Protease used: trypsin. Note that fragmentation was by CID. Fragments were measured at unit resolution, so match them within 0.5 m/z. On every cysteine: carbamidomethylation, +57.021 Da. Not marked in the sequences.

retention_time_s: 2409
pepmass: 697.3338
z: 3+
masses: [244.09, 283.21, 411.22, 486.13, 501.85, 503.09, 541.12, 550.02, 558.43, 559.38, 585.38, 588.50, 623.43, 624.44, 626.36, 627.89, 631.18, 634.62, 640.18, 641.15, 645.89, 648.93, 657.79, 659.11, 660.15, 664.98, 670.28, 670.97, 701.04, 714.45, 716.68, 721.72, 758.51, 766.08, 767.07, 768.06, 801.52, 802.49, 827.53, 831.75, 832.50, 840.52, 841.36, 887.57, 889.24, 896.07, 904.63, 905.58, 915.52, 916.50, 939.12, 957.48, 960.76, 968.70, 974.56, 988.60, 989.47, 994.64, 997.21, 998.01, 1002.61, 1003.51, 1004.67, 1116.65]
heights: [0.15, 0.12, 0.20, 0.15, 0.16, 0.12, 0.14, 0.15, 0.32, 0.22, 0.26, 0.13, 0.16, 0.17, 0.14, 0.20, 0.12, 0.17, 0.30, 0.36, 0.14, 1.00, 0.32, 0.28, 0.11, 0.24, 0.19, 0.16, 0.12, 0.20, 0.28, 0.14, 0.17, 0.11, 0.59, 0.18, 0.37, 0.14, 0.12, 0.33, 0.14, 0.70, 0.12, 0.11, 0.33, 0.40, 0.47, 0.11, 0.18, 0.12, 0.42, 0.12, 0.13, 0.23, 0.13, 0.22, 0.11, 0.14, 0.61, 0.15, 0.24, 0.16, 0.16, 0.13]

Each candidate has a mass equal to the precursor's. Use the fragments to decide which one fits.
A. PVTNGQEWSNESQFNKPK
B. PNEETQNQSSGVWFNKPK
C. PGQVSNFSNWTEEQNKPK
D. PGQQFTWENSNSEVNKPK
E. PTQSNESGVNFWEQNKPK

PGQQFTWENSNSEVNKPK (D).

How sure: 0.99
Peak annotations:
| m/z | ion |
|---|---|
| 283.21 | b3 |
| 411.22 | b4 |
| 501.85 | y9²⁺ |
| 558.43 | b5 |
| 585.38 | y5 |
| 588.50 | b10²⁺ |
| 623.43 | y11²⁺ |
| 714.45 | y6 |
| 716.68 | y12²⁺ |
| 767.07 | y13²⁺ |
| 801.52 | y7 |
| 802.49 | y7 iso1 |
| 840.52 | y14²⁺ |
| 904.63 | y15²⁺ |
| 915.52 | y8 |
| 916.50 | y8 iso1 |
| 957.48 | b8-NH3 |
| 968.70 | y16²⁺ |
| 974.56 | b8 |
| 997.21 | y17²⁺ |
| 1002.61 | y9 |
| 1003.51 | y9 iso1 |
| 1116.65 | y10 |